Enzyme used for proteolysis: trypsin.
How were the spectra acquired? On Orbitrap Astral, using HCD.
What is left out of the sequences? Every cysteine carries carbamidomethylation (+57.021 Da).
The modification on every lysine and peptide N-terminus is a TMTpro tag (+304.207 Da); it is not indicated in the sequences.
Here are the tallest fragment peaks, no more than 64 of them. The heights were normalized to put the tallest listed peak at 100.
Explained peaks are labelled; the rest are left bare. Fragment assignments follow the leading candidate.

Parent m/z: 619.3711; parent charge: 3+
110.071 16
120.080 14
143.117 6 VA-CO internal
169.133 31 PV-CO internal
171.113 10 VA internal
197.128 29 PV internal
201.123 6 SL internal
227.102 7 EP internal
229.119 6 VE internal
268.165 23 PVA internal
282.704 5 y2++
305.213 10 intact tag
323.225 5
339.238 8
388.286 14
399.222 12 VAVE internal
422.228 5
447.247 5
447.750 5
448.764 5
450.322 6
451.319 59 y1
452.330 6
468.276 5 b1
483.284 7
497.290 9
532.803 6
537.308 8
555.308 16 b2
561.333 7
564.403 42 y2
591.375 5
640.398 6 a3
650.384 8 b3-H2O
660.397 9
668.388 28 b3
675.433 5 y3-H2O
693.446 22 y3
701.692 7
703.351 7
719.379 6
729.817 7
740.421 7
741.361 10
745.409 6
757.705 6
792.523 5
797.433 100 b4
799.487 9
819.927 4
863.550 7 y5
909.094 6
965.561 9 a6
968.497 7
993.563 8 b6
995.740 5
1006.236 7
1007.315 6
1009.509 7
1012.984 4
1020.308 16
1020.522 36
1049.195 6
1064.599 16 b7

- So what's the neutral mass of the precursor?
  Neutral mass = 3 × (m/z − 1.00728) = 1855.091 Da.

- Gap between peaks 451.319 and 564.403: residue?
  Gap: 113.084 | Match: leucine or isoleucine (L/I) | Residue mass: 113.084

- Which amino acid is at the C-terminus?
  Lysine, i.e. K.

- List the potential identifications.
  YSLEPVAVELK
Assignment confidence: 99%